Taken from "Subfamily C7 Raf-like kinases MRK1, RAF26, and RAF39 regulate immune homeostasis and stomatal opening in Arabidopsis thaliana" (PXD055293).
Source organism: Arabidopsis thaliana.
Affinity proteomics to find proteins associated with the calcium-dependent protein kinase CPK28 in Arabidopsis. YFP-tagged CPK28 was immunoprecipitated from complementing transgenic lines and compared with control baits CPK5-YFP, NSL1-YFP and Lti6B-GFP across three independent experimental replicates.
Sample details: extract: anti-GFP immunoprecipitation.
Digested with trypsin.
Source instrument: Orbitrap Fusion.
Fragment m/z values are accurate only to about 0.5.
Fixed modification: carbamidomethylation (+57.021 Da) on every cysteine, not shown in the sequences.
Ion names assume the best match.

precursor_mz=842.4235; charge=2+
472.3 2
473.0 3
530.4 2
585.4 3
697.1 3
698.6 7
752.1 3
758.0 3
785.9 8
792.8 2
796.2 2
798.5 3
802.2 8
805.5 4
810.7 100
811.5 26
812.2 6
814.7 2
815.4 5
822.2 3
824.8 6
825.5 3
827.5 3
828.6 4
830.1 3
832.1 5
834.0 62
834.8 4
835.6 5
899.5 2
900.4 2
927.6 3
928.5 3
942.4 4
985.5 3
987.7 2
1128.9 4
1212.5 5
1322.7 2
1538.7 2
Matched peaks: b6 at 698.6, b5 at 585.4, b4 at 472.3, y7 at 899.5
Plausible peptides:
  LRSDILSFNQM[Oxidation]SEK	0.90
Precursor mass error: +1.6 ppm
Share of listed intensity explained: 4%
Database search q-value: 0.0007